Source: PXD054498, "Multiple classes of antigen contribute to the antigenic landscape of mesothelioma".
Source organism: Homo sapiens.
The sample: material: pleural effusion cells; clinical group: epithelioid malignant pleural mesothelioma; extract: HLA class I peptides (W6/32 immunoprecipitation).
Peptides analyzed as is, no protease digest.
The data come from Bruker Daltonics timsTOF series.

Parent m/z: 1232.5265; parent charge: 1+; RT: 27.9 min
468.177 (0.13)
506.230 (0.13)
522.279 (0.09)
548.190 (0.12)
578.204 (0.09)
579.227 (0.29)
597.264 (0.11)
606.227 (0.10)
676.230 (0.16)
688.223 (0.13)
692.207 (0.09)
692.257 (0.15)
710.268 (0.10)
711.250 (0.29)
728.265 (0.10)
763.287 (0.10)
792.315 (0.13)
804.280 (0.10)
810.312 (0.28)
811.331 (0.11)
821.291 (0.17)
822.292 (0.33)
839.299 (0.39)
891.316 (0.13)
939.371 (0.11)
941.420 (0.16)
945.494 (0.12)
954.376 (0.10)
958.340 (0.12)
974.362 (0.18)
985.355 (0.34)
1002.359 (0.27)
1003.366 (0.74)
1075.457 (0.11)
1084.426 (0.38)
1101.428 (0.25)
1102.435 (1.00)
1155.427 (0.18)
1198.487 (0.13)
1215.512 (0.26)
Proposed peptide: YESSEDQYVL - fairly confident
PTMs: none; Formula: C54H77N11O22; Order not shown by the fragments: Y1-Q7
Annotation:
468.177 (0.13) <unknown>
506.230 (0.13) <unknown>
522.279 (0.09) <unknown>
548.190 (0.12) <unknown>
578.204 (0.09) <b5-H2O>
579.227 (0.29) <unknown>
597.264 (0.11) <unknown>
606.227 (0.10) <unknown>
676.230 (0.16) <unknown>
688.223 (0.13) <unknown>
692.207 (0.09) <unknown>
692.257 (0.15) <unknown>
710.268 (0.10) <unknown>
711.250 (0.29) <unknown>
728.265 (0.10) <unknown>
763.287 (0.10) <unknown>
792.315 (0.13) <unknown>
804.280 (0.10) <unknown>
810.312 (0.28) <unknown>
811.331 (0.11) <unknown>
821.291 (0.17) <b7-H2O>
822.292 (0.33) <unknown>
839.299 (0.39) <b7>
891.316 (0.13) <unknown>
939.371 (0.11) <unknown>
941.420 (0.16) <unknown>
945.494 (0.12) <unknown>
954.376 (0.10) <unknown>
958.340 (0.12) <unknown>
974.362 (0.18) <a8>
985.355 (0.34) <unknown>
1002.359 (0.27) <b8>
1003.366 (0.74) <unknown>
1075.457 (0.11) <unknown>
1084.426 (0.38) <unknown>
1101.428 (0.25) <b9>
1102.435 (1.00) <unknown>
1155.427 (0.18) <unknown>
1198.487 (0.13) <unknown>
1215.512 (0.26) <unknown>